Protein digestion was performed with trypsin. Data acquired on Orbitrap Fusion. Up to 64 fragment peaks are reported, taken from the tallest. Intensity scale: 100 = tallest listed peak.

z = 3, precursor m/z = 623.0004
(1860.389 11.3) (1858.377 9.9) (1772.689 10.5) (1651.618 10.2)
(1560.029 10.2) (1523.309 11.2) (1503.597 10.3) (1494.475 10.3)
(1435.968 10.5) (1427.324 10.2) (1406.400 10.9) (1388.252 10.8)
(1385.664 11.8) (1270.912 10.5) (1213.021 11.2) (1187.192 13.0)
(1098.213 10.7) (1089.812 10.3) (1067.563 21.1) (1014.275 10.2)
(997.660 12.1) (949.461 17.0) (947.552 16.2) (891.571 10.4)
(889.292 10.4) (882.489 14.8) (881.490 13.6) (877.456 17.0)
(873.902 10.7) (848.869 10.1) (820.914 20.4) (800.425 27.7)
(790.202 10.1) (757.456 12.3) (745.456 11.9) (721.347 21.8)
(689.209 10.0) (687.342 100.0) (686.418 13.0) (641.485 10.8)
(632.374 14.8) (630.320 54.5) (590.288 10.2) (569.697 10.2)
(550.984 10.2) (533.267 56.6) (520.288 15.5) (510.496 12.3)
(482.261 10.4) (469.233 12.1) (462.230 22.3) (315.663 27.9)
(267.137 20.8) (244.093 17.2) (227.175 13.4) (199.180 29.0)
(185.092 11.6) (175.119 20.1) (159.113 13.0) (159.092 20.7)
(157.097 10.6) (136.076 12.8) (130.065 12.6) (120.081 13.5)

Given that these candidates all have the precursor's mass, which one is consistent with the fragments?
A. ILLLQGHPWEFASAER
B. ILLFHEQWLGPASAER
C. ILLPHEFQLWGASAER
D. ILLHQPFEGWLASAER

B
b and y ions matched to peaks: 7 for A, 13 for B, 8 for C and 7 for D.

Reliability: 99%
Annotated peaks: 120.08: F immonium; 159.09: W immonium; 175.12: y1; 199.18: a2; 227.18: b2; 267.14: y5^2+; 315.66: y6^2+; 462.23: y4; 533.27: y5; 630.32: y6; 687.34: y7; 800.43: y8; 820.91: y14^2+; 877.46: y15^2+; 881.49: b7; 882.49: b7 13C; 1067.56: b8